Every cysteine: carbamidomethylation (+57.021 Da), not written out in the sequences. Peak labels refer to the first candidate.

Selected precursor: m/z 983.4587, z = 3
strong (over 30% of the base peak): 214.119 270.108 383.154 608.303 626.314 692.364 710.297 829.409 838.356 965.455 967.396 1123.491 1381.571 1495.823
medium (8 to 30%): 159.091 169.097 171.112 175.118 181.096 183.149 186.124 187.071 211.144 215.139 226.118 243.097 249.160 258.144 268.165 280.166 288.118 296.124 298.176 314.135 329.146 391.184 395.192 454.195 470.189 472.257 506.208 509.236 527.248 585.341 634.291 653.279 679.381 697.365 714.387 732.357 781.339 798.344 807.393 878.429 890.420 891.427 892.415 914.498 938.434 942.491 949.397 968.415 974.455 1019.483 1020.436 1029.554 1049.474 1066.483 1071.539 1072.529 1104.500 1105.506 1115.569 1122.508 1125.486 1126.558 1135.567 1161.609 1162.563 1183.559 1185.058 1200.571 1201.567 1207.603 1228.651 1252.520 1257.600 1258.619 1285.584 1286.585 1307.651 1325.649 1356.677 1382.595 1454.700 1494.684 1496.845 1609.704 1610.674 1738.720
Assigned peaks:
m/z 391.184: y3
m/z 506.208: y4
m/z 653.279: y5
m/z 710.297: y6
m/z 781.339: y7
m/z 838.356: y8
m/z 967.396: y9
m/z 1066.483: y10
m/z 1123.491: y11
m/z 1252.520: y12
m/z 1381.571: y13
m/z 1494.684: y14
m/z 1609.704: y15
m/z 1738.720: y16
m/z 214.119: b2
m/z 329.146: b3
m/z 527.248: b5
m/z 626.314: b6
m/z 1454.700: b13
m/z 258.144: y2-H2O
m/z 949.397: y9-H2O
m/z 1104.500: y20-H2O^2
m/z 509.236: b5-H2O
m/z 608.303: b6-H2O
m/z 186.124: a2
m/z 280.166: int(PTV-H2O)
m/z 296.124: int(DPT-H2O)
m/z 298.176: int(PTV)
m/z 314.135: int(DPT)
m/z 472.257: int(PIFN)
m/z 585.341: int(PIFNL)
m/z 714.387: int(PIFNLE)
Top hit: NVDPTVPIFNLEDIEEGVEGAGFDDEK - near certain
Mods: none
Molecular formula: C129H194N30O49
Precursor error: -2.3 ppm
Share of listed intensity explained: 44%
Bonds covered: 18 of 26
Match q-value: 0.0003
Order not fixed by the main ion series: N1-V2, P4-T5, P7-L11, D25-K27
Probably mixed in: YLGPFSGESPSYLTGEFPGDYGWDTAGLSADPETFAK (4+, m/z 983.20): y6 692.364, y7 807.393, y8 878.429, y9 965.455, b11 1122.508, y11 1135.567, y13 1307.651

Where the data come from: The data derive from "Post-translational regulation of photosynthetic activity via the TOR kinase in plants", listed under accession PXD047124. Species of origin: Nicotiana benthamiana. Recorded for this sample: material: leaf; treatment: biotin labelling; time: 2 h; extract: streptavidin enrichment of biotinylated proteins. Cleaved with trypsin. The instrument in this experiment was Q Exactive; ions were fragmented by HCD.